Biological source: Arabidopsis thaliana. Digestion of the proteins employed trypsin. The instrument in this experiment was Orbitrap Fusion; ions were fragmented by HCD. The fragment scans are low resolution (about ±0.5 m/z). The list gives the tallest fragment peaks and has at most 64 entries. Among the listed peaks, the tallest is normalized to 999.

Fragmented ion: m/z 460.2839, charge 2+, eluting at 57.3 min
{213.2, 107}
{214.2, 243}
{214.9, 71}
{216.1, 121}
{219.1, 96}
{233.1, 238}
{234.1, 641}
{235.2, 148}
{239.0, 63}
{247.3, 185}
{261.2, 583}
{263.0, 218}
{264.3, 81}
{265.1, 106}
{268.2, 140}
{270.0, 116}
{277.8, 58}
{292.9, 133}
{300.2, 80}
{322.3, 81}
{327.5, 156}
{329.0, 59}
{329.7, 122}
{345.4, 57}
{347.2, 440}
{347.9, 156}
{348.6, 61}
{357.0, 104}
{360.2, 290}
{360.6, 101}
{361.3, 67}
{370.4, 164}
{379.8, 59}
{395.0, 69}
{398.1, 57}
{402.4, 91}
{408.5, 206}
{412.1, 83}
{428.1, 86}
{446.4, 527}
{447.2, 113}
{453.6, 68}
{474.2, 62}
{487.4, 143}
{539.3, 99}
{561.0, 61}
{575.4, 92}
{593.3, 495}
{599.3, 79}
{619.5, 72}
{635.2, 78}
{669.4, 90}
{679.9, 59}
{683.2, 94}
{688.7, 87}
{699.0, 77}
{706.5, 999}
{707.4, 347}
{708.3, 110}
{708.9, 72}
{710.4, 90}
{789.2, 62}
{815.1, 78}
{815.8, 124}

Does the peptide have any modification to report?
No.

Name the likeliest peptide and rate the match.
1) NVLFVISK: 99%

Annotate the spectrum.
234.1,y2
347.2,y3
446.4,y4
593.3,y5
706.5,y6
214.2,b2
474.2,b4
216.1,y2-H2O
575.4,y5-H2O
669.4,b6-NH3
447.2,y4 isotope
707.4,y6 isotope

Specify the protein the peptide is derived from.
Nascent polypeptide-associated complex subunit alpha-like protein 4 (At4g10480, Q9SZY1), residues 96 to 103 (shared; other genes: 5).